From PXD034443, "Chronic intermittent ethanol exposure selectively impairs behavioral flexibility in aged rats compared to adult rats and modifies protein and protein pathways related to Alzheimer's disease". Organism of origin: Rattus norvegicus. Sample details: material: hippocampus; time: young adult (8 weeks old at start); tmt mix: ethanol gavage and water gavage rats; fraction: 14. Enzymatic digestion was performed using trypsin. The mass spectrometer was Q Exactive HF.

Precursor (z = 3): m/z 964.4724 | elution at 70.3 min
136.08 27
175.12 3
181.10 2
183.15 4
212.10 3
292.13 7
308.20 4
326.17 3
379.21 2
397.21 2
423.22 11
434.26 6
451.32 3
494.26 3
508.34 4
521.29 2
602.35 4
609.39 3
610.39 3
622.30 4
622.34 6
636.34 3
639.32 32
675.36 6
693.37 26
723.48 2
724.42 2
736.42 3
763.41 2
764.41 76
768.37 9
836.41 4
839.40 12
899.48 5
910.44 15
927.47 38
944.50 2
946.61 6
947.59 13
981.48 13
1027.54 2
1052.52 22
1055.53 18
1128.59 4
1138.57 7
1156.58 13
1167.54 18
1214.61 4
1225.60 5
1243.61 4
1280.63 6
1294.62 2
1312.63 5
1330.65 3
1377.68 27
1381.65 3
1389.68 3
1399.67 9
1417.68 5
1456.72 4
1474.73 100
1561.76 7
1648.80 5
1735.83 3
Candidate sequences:
1. [TMTpro]-ESTAAYQTSSSPPIDAAAAEPYGFR [firm]
Elemental formula: C121[13C]7H192N30[15N]2O44
Mass error: +0.3 ppm
Cleavages seen: 22 of 24
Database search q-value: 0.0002
From protein: Microtubule-associated protein 1B (Map1b, P15205)
Residues: 1802-1826
Taxon: Rattus norvegicus
Measured neutral mass: 2890.395 Da
Matched peaks:
136.08 imm Y
175.12 y1
292.13 int YQ
308.20 int PPI
326.17 int PID
379.21 y3
397.21 int PIDA
423.22 int PPID
434.26 b1
494.26 int PPIDA
521.29 b2
622.30 y5-NH3
622.34 b3
639.32 y5
675.36 b4-H2O
693.37 b4
736.42 a5
764.41 b5
768.37 y6
839.40 y7
899.48 a6
910.44 y8
927.47 b6
981.48 y9
1027.54 a7
1052.52 y10
1055.53 b7
1128.59 a8
1138.57 b8-H2O
1156.58 b8
1167.54 y11
1225.60 b9-H2O
1243.61 b9
1280.63 y12
1312.63 b10-H2O
1330.65 b10
1377.68 y13
1389.68 a11
1399.67 b11-H2O
1417.68 b11
1456.72 y14-H2O
1474.73 y14
1561.76 y15
1648.80 y16
1735.83 y17